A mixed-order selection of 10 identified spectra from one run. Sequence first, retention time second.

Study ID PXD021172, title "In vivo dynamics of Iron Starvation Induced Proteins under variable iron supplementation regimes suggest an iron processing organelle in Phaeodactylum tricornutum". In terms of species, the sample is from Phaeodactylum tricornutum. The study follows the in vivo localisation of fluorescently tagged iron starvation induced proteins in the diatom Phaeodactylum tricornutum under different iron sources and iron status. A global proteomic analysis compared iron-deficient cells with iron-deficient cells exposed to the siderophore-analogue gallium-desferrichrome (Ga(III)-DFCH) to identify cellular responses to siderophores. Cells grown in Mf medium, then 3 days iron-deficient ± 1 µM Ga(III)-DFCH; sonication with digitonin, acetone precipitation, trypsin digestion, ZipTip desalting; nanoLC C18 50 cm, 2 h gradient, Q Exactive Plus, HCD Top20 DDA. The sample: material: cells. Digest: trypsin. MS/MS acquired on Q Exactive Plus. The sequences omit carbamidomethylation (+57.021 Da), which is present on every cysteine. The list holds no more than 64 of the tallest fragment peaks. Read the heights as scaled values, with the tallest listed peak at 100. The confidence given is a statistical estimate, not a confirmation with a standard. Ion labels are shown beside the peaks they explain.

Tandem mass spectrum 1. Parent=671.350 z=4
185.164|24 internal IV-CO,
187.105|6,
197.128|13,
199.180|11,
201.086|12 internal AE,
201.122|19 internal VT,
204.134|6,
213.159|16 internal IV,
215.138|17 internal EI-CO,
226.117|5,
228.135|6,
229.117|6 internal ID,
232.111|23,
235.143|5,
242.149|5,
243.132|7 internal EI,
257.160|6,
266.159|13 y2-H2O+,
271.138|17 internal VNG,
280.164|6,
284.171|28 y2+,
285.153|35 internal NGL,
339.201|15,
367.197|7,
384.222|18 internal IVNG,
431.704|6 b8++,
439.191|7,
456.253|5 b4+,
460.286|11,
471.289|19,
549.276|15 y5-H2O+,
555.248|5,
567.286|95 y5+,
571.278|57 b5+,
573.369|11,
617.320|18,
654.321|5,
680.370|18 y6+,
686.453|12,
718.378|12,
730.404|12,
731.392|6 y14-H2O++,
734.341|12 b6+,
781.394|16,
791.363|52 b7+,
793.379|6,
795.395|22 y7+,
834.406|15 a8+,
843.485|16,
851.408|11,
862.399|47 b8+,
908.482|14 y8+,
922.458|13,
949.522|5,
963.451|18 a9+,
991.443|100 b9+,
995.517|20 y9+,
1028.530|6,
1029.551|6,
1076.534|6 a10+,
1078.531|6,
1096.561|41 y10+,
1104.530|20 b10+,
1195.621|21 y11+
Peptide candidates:
#1 DRAIDYGAEIVNGLVTSIDIPADHK (0.99)
tR = 76.1 min

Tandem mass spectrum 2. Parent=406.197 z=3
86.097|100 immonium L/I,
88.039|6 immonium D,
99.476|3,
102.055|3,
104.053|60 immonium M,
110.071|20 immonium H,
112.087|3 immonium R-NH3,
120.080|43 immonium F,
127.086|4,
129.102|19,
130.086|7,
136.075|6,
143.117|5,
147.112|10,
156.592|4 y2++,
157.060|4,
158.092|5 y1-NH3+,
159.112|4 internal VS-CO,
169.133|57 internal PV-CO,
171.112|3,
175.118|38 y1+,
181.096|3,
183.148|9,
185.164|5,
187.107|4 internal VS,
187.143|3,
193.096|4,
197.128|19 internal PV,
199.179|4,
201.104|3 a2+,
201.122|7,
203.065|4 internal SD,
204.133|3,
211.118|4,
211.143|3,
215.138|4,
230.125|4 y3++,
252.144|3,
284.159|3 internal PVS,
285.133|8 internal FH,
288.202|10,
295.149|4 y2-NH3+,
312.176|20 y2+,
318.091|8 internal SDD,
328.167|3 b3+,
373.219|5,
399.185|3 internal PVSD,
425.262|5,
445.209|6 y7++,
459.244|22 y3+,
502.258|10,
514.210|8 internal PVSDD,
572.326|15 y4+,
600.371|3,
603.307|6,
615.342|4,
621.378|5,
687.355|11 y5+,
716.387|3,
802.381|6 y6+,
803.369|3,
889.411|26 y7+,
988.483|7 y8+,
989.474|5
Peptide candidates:
#1 MPVSDDLFHR (0.99)
tR = 38.5 min

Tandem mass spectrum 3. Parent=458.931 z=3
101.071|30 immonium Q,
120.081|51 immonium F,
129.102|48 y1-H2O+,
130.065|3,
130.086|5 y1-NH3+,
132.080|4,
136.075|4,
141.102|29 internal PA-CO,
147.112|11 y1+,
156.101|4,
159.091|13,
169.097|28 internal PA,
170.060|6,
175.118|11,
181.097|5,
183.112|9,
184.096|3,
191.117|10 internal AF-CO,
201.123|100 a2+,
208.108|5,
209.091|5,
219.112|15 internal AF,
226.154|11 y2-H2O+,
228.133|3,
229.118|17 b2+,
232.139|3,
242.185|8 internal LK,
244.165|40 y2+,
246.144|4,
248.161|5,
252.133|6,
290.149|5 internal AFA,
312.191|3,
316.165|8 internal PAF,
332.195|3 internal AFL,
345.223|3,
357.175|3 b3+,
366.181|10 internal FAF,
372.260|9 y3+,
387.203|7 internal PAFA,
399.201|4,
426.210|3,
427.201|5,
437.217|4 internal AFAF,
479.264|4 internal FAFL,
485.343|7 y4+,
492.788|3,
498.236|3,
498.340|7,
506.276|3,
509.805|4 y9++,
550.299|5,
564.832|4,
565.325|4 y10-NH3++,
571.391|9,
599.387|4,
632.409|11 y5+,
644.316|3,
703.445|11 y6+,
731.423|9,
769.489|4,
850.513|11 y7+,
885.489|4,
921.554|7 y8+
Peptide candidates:
#1 DLQPAFAFLKPK (0.99)
tR = 56.8 min

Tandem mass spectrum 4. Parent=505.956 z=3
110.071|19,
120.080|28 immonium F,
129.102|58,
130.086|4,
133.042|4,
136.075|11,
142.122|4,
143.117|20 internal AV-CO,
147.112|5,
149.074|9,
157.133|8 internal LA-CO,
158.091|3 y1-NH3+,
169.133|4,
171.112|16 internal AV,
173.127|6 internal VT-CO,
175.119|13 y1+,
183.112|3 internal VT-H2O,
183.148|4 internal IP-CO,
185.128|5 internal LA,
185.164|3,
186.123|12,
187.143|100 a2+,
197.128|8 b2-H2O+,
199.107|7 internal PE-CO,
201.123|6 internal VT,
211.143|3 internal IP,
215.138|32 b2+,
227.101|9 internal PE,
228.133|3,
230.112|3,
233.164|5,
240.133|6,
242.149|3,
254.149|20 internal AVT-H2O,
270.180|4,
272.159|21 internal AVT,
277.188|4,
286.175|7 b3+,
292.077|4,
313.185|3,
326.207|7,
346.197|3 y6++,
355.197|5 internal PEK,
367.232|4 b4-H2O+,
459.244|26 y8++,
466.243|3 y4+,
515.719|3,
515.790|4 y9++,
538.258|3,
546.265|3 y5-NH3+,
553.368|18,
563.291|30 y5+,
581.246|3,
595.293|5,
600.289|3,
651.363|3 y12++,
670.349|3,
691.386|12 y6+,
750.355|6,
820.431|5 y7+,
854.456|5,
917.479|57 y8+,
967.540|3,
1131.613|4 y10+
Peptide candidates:
#1 TLAVTIPEKPGSFR (0.99)
tR = 40.9 min

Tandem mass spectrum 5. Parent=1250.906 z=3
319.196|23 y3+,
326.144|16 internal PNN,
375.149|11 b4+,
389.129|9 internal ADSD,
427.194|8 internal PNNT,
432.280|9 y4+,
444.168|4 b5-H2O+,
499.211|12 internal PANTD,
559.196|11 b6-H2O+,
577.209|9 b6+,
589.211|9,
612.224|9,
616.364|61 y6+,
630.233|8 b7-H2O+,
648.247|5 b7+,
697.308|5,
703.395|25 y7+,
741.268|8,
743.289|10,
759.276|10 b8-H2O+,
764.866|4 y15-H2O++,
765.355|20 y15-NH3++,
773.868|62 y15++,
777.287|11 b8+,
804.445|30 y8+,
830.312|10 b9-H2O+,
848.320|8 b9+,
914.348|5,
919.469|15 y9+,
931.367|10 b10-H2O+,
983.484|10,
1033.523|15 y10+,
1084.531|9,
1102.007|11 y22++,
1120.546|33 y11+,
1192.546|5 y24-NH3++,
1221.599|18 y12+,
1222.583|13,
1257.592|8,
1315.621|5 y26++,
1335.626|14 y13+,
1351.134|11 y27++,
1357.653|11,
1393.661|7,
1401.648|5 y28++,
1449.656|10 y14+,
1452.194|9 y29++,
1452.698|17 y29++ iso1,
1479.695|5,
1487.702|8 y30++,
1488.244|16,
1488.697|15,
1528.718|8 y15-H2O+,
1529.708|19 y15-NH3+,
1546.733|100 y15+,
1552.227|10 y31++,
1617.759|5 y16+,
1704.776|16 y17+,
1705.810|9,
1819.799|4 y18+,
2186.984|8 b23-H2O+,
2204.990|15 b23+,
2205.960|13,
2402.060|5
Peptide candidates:
#1 STADSDAEATTATKPTPANTDSAPNNTSNDTSPSLATK (0.99)
tR = 27.5 min

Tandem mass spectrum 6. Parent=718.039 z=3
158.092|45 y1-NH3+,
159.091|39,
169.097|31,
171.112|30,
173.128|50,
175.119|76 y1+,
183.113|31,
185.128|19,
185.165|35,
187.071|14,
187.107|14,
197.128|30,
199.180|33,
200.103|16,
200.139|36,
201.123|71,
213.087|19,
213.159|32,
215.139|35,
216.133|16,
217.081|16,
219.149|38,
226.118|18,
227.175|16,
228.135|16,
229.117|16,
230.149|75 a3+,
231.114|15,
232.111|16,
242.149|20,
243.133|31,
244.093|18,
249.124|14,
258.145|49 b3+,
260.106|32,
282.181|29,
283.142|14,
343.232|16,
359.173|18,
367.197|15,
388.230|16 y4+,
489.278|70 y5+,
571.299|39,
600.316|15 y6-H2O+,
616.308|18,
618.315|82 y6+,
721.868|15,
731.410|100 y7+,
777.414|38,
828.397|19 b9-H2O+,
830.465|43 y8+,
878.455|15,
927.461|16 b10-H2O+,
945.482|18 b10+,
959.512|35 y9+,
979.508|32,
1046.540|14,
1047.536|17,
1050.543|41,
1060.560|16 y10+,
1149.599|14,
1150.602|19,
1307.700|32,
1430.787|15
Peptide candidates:
#1 SGLVM[Oxidation]SGPTVFTEVIETAAAR (0.99)
tR = 74.8 min

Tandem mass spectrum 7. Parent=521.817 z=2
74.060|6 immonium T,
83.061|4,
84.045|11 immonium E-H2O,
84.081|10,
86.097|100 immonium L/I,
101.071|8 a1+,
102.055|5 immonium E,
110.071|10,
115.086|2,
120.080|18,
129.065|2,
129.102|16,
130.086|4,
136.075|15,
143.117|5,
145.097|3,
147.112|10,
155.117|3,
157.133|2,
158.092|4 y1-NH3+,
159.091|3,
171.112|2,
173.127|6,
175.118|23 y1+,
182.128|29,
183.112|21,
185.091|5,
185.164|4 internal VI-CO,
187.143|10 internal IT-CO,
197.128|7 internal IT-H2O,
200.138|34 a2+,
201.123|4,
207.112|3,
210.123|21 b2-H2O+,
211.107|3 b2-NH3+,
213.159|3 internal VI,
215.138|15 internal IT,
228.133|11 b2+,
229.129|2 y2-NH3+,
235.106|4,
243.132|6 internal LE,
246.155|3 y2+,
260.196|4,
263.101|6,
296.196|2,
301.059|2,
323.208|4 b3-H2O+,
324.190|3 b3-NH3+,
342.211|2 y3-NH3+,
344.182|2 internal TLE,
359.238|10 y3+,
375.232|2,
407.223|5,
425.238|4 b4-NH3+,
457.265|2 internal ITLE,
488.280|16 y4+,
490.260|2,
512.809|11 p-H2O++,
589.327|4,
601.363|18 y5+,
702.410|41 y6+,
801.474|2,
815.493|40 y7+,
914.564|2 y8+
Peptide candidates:
#1 QVITLELAR (0.99)
tR = 46.1 min

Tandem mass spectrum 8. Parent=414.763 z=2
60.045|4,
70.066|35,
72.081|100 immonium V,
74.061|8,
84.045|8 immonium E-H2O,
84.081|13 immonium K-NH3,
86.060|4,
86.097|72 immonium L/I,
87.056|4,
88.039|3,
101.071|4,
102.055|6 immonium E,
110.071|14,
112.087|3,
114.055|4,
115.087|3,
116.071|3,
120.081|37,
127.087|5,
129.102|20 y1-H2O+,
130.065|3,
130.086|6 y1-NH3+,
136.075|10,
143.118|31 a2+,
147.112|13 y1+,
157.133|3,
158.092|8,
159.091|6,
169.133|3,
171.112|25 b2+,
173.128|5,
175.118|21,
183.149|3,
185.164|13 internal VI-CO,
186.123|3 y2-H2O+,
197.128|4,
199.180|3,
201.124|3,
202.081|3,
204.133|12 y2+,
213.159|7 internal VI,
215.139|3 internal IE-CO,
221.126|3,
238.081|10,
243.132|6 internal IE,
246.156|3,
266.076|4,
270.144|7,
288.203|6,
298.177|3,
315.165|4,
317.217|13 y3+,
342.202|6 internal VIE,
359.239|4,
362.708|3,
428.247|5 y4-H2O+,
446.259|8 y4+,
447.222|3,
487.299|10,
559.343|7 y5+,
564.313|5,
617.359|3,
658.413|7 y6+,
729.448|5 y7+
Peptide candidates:
#1 VAVIELGK (0.99)
tR = 35.1 min

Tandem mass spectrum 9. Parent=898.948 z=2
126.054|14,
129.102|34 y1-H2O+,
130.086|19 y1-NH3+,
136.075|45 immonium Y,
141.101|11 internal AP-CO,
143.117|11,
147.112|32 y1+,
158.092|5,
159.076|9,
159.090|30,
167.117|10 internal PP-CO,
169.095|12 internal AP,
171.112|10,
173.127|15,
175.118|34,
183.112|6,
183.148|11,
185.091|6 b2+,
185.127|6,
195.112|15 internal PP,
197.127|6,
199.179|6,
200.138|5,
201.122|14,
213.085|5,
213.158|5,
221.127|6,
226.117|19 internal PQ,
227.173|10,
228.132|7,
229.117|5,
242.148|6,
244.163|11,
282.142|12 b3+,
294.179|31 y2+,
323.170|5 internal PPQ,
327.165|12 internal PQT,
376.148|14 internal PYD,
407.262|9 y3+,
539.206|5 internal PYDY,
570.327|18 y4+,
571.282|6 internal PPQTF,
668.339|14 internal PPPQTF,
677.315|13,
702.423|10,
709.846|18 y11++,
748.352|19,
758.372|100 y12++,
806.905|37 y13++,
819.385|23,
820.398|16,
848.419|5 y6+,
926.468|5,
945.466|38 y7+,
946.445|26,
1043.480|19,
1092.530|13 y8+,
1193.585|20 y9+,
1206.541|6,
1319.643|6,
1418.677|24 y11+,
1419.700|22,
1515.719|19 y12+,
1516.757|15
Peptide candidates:
#1 [Acetyl]-AAPPPQTFPYDYLFK (0.99)
tR = 85.8 min

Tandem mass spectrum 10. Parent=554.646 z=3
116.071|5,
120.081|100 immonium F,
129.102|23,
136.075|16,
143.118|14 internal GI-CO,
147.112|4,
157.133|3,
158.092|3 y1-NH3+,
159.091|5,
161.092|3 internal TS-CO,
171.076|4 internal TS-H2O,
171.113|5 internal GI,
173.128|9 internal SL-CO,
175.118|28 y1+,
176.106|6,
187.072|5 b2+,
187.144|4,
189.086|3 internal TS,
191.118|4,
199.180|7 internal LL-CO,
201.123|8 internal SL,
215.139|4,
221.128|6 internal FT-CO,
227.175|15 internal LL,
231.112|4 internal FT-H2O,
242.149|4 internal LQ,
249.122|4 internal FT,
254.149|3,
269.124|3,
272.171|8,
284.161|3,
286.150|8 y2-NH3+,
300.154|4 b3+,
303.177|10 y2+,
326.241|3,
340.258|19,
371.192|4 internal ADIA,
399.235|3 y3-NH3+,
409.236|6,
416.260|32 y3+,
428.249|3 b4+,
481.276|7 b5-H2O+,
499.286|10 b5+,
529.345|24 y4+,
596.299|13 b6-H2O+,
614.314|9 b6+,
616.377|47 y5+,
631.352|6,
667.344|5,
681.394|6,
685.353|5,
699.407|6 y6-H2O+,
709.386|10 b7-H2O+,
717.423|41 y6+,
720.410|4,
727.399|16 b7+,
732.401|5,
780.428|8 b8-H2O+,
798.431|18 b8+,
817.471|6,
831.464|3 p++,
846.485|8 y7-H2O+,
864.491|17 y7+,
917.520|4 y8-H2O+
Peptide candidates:
#1 EGIKADIAFTSLLQR (0.99)
tR = 58.6 min